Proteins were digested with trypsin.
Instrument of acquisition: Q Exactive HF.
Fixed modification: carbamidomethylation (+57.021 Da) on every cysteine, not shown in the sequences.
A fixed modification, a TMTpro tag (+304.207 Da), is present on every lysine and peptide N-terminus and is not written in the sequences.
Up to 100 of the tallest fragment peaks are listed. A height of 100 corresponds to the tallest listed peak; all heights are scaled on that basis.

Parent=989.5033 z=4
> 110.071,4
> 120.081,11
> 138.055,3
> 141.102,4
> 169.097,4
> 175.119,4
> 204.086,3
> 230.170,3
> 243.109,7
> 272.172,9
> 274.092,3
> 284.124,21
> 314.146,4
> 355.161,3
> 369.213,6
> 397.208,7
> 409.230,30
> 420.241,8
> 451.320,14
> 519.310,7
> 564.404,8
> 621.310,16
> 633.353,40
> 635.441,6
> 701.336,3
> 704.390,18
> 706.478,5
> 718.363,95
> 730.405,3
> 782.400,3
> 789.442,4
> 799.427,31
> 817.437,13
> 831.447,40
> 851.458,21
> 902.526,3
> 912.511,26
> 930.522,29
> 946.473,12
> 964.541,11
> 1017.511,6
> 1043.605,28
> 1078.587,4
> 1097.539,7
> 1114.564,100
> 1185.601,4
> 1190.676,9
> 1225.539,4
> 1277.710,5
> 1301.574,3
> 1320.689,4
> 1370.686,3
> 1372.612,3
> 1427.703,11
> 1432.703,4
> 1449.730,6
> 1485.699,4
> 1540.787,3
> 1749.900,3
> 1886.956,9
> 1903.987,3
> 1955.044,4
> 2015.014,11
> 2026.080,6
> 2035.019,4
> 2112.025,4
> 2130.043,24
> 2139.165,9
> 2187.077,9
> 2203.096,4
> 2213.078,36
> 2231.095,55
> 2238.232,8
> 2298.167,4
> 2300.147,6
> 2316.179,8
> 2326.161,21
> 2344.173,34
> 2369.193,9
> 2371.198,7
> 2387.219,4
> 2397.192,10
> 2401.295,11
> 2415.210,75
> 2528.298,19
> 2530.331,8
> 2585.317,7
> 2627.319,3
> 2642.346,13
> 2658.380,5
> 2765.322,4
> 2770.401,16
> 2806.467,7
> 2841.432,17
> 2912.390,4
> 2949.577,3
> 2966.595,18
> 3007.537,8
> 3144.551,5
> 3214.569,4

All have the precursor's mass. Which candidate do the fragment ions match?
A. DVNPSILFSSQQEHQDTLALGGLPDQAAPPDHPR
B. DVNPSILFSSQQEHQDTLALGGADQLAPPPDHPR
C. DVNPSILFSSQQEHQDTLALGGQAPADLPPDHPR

Final answer: C, DVNPSILFSSQQEHQDTLALGGQAPADLPPDHPR.

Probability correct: 0.99
Ions assigned: 110.071 = immonium H, 120.081 = immonium F, 141.102 = internal AP-CO, 169.097 = internal AP, 175.119 = y1, 243.109 = internal GGQ, 272.172 = y2, 284.124 = internal PAD, 314.146 = internal GGQA, 355.161 = internal APAD, 397.208 = internal PADL, 409.230 = y3, 420.241 = b1, 519.310 = b2, 621.310 = y5, 633.353 = b3, 701.336 = y6-NH3, 718.363 = y6, 730.405 = b4, 789.442 = a5, 799.427 = b5-H2O, 817.437 = b5, 831.447 = y7, 902.526 = a6, 912.511 = b6-H2O, 930.522 = b6, 946.473 = y8, 1017.511 = y9, 1043.605 = b7, 1097.539 = y10-NH3, 1114.564 = y10, 1185.601 = y11, 1190.676 = b8, 1277.710 = b9, 1370.686 = y13, 1427.703 = y14, 1540.787 = y15, 1749.900 = b13, 1886.956 = b14, 2015.014 = b15, 2112.025 = b16-H2O, 2130.043 = b16, 2203.096 = a17, 2213.078 = b17-H2O, 2231.095 = b17, 2316.179 = a18, 2326.161 = b18-H2O, 2344.173 = b18, 2387.219 = a19, 2397.192 = b19-H2O, 2415.210 = b19, 2528.298 = b20, 2585.317 = b21, 2642.346 = b22, 2765.322 = y26, 2770.401 = b23, 2841.432 = b24, 2912.390 = y27